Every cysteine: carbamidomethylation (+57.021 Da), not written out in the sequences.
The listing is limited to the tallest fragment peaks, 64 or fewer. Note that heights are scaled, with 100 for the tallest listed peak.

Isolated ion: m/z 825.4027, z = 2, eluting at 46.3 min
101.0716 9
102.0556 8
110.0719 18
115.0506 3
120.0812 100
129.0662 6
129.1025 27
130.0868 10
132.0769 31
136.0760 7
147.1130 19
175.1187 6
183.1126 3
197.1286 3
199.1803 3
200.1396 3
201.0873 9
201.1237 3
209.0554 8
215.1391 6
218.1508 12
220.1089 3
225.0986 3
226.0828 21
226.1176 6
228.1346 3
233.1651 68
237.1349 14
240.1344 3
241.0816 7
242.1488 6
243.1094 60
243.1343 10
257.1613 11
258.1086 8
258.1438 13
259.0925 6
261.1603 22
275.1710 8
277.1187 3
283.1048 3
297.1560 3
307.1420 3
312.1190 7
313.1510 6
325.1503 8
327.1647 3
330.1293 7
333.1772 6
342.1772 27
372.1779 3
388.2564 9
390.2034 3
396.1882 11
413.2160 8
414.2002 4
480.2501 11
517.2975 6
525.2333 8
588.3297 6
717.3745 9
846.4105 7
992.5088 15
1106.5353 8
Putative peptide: FLEEGN[Deamidated]LEEAEIQK
Estimated probability: 70%
Lower-ranked matches: FLEEGNLEEAEIQK isolated at M+1 [30%]
Protein: Oxysterol-binding protein-related protein 3 (OSBPL3, Q9H4L5) | Position in protein: 816-829 | Protein's organism: Homo sapiens | Precursor neutral mass: 1648.791 Da
Labelled peaks, taking the likeliest candidate:
- 101.0716: imm. Q
- 102.0556: imm. E
- 120.0812: imm. F
- 129.1025: y1-18
- 130.0868: y1-17
- 147.1130: y1
- 233.1651: a2
- 257.1613: y2-18
- 258.1438: y2-17
- 261.1603: b2
- 275.1710: y2
- 312.1190: int(EEA-18)
- 330.1293: int(EEA)
- 372.1779: int(LEE)
- 388.2564: y3
- 390.2034: b3
- 480.2501: y8^2
- 517.2975: y4
- 588.3297: y5
- 717.3745: y6
- 846.4105: y7

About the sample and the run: The sample is from Homo sapiens. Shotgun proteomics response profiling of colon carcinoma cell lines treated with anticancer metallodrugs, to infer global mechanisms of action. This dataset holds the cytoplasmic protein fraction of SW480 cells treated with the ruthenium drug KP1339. The digesting enzyme was trypsin. The technique used to fragment the peptides was HCD.